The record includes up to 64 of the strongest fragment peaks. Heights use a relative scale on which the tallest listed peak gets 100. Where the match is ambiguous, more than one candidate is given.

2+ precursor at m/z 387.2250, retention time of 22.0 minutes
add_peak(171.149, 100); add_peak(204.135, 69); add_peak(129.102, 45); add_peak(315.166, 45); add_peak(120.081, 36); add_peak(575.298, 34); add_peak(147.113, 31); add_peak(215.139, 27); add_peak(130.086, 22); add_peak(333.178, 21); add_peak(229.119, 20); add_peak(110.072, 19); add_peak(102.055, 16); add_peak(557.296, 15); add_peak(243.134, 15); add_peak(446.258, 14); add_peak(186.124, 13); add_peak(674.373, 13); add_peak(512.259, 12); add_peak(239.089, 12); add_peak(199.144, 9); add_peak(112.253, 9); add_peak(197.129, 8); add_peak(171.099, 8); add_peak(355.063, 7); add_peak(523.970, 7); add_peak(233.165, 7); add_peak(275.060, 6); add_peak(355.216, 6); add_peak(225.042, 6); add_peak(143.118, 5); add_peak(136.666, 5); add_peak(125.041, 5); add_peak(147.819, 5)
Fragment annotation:
- 147.11: y(1) +K
- 204.14: y(2) +G
- 333.18: y(3) +E
- 446.26: y(4) +L
- 575.30: y(5) +E
- 674.37: y(6) +V
- 199.14: b(2) +VV
- 129.10: y(1)-H2O
- 130.09: y(1)-NH3
- 186.12: y(2)-H2O
- 315.17: y(3)-H2O
- 557.30: y(5)-H2O
- 171.15: a(2)
- 215.14: internal-EL-CO
- 229.12: internal-VE
- 243.13: internal-EL
- 102.06: immonium E
Top hit: VVELEGK
Confidence: near certain, 99%
Runners-up: nothing close
Precursor mass error: +3.1 ppm; Intensity explained: 76%; Cleavages seen: 6 of 6; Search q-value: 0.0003; Measured neutral mass: 772.435 Da; Order not shown by the fragments: none

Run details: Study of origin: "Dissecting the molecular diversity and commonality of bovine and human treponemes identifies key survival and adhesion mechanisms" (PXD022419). The sample: organism: Treponema pedis; material: cell pellet. Digestion enzyme: trypsin. Instrument used: Q Exactive.